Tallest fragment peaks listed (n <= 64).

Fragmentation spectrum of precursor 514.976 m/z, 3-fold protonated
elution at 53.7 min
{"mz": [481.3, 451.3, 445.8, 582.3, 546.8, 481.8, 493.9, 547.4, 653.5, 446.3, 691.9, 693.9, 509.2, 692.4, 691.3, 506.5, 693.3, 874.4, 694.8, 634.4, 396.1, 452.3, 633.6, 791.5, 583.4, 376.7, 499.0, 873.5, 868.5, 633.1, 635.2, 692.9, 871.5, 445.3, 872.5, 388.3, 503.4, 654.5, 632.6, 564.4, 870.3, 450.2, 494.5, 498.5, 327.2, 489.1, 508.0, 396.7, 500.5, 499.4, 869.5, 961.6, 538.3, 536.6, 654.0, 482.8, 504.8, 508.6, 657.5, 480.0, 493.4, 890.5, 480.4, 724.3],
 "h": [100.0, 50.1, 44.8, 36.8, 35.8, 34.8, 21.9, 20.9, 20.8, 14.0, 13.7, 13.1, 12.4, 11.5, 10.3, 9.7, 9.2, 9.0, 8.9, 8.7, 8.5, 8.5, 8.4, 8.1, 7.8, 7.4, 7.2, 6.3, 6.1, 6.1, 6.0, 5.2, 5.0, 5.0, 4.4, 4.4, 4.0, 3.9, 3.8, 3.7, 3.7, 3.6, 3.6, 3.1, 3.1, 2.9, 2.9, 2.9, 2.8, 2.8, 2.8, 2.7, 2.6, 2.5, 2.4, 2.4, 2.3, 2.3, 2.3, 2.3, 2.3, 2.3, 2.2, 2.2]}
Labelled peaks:
m/z 451.3: y1
m/z 582.3: y2
m/z 653.5: y3
m/z 376.7: y4(2+)
m/z 692.4: b4
m/z 791.5: b5
m/z 396.1: b5(2+)
m/z 890.5: b6
m/z 445.8: b6(2+)
m/z 961.6: b7
m/z 481.3: b7(2+)
m/z 546.8: b8(2+)
m/z 509.2: precursor-18(3+)
m/z 452.3: y1 M+1
m/z 583.4: y2 M+1
What it could be:
1) [TMTpro]-TTGQVVAMK[TMTpro] (prob. 99%)
Elemental formula: C55[13C]14H121N13[15N]4O19S; Calculated monoisotopic mass: 1541.9096 Da; Share of listed intensity explained: 53%; Taxon: Homo sapiens; Neutral mass: 1541.906 Da; Order taken from the database: T1-Q4

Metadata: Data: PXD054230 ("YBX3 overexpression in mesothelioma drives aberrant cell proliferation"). The analysed material came from Homo sapiens. The sample: material: cultured cells; mixed conditions: mesothelioma patient-derived cell lines 7T, 8T, 13T and healthy primary control cells. Protease for the digest: trypsin. Spectra from Orbitrap Fusion Lumos, fragmentation method CID. Expect fragment mass errors of up to 0.5 m/z.